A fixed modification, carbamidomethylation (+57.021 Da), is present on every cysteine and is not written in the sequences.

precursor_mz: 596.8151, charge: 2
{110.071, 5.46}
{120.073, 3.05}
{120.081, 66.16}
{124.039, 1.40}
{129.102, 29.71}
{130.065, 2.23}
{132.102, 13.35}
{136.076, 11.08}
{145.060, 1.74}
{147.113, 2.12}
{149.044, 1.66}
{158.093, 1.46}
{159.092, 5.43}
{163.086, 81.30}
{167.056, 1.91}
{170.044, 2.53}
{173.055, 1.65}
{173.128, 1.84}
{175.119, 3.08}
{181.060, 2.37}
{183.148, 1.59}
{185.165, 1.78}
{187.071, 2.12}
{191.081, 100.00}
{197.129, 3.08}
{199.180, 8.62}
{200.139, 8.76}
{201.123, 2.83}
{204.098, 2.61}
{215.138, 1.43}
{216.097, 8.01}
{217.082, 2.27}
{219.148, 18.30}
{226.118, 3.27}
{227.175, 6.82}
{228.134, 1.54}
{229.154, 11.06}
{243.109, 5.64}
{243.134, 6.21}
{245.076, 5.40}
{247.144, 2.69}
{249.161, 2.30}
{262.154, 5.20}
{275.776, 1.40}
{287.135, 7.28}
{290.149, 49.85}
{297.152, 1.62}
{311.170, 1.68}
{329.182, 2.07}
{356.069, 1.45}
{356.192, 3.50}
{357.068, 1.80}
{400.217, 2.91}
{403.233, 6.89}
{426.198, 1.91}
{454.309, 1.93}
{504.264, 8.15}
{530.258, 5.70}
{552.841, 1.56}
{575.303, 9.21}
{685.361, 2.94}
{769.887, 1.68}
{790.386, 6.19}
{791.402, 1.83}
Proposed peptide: [+43.0058]-FVLSQAKDEL - highly likely
Mods: carbamylation on the N-terminus
Calculated monoisotopic mass: 1191.6136 Da
Backbone bonds with an ion: 6 of 9
Protein match: Thioredoxin domain-containing protein 5 (TXNDC5, Q8NBS9)
Species: Homo sapiens
Order not fixed by the main ion series: S4-Q5, K7-E9
Interpreted peaks: 120.081 = immonium F, 132.102 = y1, 163.086 = a1, 173.128 = int. LS-CO, 191.081 = b1, 200.139 = int. AK, 201.123 = int. LS, 216.097 = int. SQ, 217.082 = int. DE-CO, 243.134 = y2-H2O, 245.076 = int. DE, 262.154 = a2, 287.135 = int. SQA, 290.149 = b2, 311.170 = int. LSQ-H2O, 329.182 = int. LSQ, 400.217 = int. LSQA, 403.233 = b3, 504.264 = y4, 575.303 = y5, 790.386 = y7

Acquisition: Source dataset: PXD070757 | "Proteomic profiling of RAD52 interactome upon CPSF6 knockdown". Sample from Homo sapiens. Recorded for this sample: strain: HEK293T; material: cells; genotype: control shRNA; extract: anti-FLAG immunoprecipitation. Proteolytic enzyme: trypsin. Acquired on Q Exactive with HCD.